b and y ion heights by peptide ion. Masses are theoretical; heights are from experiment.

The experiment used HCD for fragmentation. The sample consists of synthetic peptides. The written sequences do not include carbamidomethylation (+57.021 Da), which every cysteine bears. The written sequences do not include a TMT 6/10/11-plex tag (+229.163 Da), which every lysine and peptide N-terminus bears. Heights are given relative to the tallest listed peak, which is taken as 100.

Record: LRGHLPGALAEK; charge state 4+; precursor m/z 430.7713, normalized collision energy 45
[250.181, 3] "b2(2+)"
[278.692, 5] "b3(2+)"
[343.254, 6] "b1"
[347.222, 45] "b4(2+)"
[376.276, 100] "y1"
[403.764, 40] "b5(2+)"
[452.290, 31] "b6(2+)"
[480.801, 90] "b7(2+)"
[499.355, 6] "b2"
[505.318, 51] "y2"
[516.319, 17] "b8(2+)"
[556.377, 10] "b3"
[576.355, 35] "y3"
[693.436, 26] "b4"
[806.520, 20] "b5"
[960.594, 6] "b7"
[1031.631, 2] "b8"

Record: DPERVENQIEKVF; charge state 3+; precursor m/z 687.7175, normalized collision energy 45
[166.086, 3] "y1"
[265.155, 2] "y2"
[345.197, 100] "b1"
[364.200, 11] "b4(2+)"
[413.735, 3] "b5(2+)"
[442.250, 9] "b2"
[478.256, 6] "b6(2+)"
[535.277, 5] "b7(2+)"
[571.292, 16] "b3"
[599.307, 19] "b8(2+)"
[622.413, 11] "y3"
[655.849, 6] "b9(2+)"
[720.370, 13] "b10(2+)"
[727.394, 5] "b4"
[745.930, 1] "y10(2+)"
[751.455, 12] "y4"
[810.451, 4] "y11(2+)"
[858.978, 18] "y12(2+)"
[864.539, 5] "y5"
[955.505, 2] "b6"
[992.598, 2] "y6"
[1069.548, 3] "b7"
[1197.606, 2] "b8"
[1334.752, 1] "y9"
[1439.733, 3] "b10"

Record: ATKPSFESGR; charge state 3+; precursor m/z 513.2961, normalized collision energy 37
[175.119, 59] "y1"
[232.140, 5] "y2"
[301.207, 23] "b1"
[319.172, 59] "y3"
[380.260, 38] "b3(2+)"
[402.255, 18] "b2"
[448.215, 10] "y4"
[472.302, 44] "b5(2+)"
[545.837, 40] "b6(2+)"
[568.817, 13] "y8(2+)"
[595.283, 8] "y5"
[610.358, 94] "b7(2+)"
[619.341, 35] "y9(2+)"
[653.874, 29] "b8(2+)"
[682.385, 55] "b9(2+)"
[779.368, 100] "y7"

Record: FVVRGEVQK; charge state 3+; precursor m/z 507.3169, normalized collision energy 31
[302.205, 13] "y3(2+)"
[366.242, 32] "b4(2+)"
[376.276, 49] "y1"
[377.239, 17] "b1"
[459.274, 56] "b6(2+)"
[476.307, 44] "b2"
[504.334, 100] "y2"
[508.808, 15] "b7(2+)"
[522.822, 17] "y7(2+)"
[572.356, 35] "y8(2+)"
[572.837, 25] "b8(2+)"
[575.375, 28] "b3"
[603.403, 49] "y3"
[789.467, 46] "y5"

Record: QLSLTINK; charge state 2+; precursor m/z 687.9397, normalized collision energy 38
[358.229, 100] "b1"
[376.276, 46] "y1"
[471.313, 46] "b2"
[490.319, 49] "y2"
[558.345, 47] "b3"
[603.403, 29] "y3"
[671.429, 32] "b4"
[704.450, 46] "y4"
[772.477, 38] "b5"
[817.534, 18] "y5"
[885.561, 11] "b6"
[904.567, 38] "y6"
[999.604, 13] "b7"
[1017.651, 36] "y7"

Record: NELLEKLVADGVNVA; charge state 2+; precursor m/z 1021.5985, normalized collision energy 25
[303.166, 2] "y3"
[473.256, 4] "b2"
[574.283, 2] "y6"
[645.320, 5] "y7"
[649.908, 4] "b7(2+)"
[699.424, 20] "b4"
[734.961, 13] "b9(2+)"
[792.474, 89] "b10(2+)"
[820.985, 11] "b11(2+)"
[828.466, 4] "b5"
[870.519, 54] "b12(2+)"
[927.540, 51] "b13(2+)"
[977.075, 100] "b14(2+)"
[1185.724, 3] "b6"
[1214.731, 3] "y10"
[1298.808, 3] "b7"
[1397.877, 6] "b8"
[1456.857, 2] "y12"
[1468.914, 4] "b9"

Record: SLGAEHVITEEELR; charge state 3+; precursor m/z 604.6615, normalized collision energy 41
[175.119, 17] "y1"
[288.203, 18] "y2"
[317.202, 6] "b1"
[412.727, 48] "b6(2+)"
[417.246, 6] "y3"
[430.286, 6] "b2"
[462.261, 4] "b7(2+)"
[487.308, 18] "b3"
[546.288, 8] "y4"
[558.345, 35] "b4"
[675.331, 6] "y5"
[687.387, 100] "b5"
[776.378, 27] "y6"
[824.446, 6] "b6"
[889.463, 41] "y7"
[988.531, 16] "y8"
[1125.590, 1] "y9"

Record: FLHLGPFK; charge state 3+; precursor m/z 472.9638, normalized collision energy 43
[310.702, 10] "y3(2+)"
[314.194, 17] "b3(2+)"
[376.276, 45] "y1"
[377.239, 92] "b1"
[399.247, 1] "b5(2+)"
[490.323, 100] "b2"
[523.344, 31] "y2"
[620.397, 11] "y3"
[627.382, 17] "b3"
[677.418, 18] "y4"
[790.502, 2] "y5"

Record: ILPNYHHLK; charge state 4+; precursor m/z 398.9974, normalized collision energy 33
[309.518, 1] "y5(3+)"
[313.713, 26] "y3(2+)"
[343.254, 100] "b1"
[376.276, 41] "y1"
[379.884, 4] "y7(3+)"
[382.242, 20] "y4(2+)"
[456.338, 79] "b2"
[463.774, 7] "y5(2+)"
[489.360, 49] "y2"
[520.796, 14] "y6(2+)"
[569.322, 17] "y7(2+)"
[626.419, 46] "y3"
[667.434, 6] "b4"
[763.478, 3] "y4"
[830.497, 1] "b5"